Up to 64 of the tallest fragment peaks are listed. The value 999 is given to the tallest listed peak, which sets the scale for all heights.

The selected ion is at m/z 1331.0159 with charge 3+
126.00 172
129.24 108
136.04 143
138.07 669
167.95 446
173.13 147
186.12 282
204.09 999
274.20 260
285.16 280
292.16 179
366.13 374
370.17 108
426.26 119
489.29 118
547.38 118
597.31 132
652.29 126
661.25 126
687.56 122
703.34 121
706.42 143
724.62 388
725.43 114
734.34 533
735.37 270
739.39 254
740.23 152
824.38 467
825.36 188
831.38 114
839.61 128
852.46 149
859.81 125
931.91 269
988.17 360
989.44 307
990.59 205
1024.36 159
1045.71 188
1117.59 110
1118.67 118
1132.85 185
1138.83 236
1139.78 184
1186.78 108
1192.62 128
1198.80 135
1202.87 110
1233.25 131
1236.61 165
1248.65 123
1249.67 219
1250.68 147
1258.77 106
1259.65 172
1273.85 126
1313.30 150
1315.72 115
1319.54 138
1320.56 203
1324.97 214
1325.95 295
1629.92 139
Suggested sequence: GVQIQAHPSQLVLTLEGEDLGELDKAMQHISYLNSR with an M+1 precursor, probability 85% or something else, probability 15%
Modified residues: none
Elemental formula: C173H281N49O57S
Intensity explained: 39%
Bond coverage: 19 of 35
Protein match: Calsyntenin-1 (CLSTN1, O94985)
Position in protein: 576-611
Residues the ladder does not order: G1-Q3, I4-A6, S9-V12, L13-T14, G17-E18, L20-D24, L33-R36
Matched peaks:
136.04: imm(Y)
285.16: b3
370.17: y6 2+ or a4
489.29: y4
597.31: b6
652.29: y5
706.42: a7
724.62: y12 2+
734.34: b7
735.37: b7 isotope
739.39: y6
740.23: y6 isotope
831.38: b8
852.46: y7
988.17: y17 2+
989.44: y8
990.59: y8 isotope
1045.71: y18 2+
1117.59: y9
1138.83: y20 2+
1202.87: y21 2+
1248.65: y10
1258.77: b12
1259.65: y22 2+
1319.54: y11
1324.97: prec-H2O 3+

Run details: Source species: Homo sapiens. Sample details: material: cerebrospinal fluid; clinical group: non-pregnant. Cleaved with trypsin. Fragment spectra were generated by HCD and measured on Orbitrap Fusion Lumos. Fragments were measured at unit resolution, so match them within 0.5 m/z.